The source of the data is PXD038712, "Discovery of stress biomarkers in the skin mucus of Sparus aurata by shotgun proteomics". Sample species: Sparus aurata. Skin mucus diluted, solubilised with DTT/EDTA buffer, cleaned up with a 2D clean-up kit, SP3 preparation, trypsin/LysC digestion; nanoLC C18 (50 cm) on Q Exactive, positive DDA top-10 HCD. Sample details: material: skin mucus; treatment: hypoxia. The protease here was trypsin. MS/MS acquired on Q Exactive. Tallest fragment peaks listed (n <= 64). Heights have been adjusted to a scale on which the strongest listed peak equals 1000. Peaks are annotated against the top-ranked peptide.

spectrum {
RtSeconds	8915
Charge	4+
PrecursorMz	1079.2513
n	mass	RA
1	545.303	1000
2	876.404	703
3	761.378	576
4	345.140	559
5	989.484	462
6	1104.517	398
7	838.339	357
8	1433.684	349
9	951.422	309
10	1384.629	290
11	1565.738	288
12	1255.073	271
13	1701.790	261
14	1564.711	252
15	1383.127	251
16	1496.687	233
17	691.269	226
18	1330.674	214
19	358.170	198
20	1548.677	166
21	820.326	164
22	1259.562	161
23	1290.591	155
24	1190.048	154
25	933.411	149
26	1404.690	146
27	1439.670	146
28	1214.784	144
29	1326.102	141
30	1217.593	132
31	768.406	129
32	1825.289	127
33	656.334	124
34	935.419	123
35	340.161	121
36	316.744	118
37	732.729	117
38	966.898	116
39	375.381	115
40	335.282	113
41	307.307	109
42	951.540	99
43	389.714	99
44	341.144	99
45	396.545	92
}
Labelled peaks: 545.303: y5, 761.378: y7, 876.404: y8, 989.484: y9, 1104.517: y10, 1217.593: y11, 1330.674: y12, 1433.684: y13, 1701.790: y15, 1255.073: y22^2, 1290.591: y23^2, 1326.102: y24^2, 1383.127: y25^2, 1439.670: y26^2, 345.140: b3, 691.269: b7, 838.339: b8, 951.422: b9, 656.334: y6-H2O, 820.326: b8-H2O, 933.411: b9-H2O, 340.161: internal QTQ-H2O, 358.170: internal QTQ
Match: TQDMGSAFIQTQQLNAAMADTFLEHMCLLDIDSEPTTAR
Posterior probability: 99%
Modified residues: none
Molecular formula: C182H289N49O64S4
Calculated mass: 4312.9749 Da
Precursor error: +0.3 ppm
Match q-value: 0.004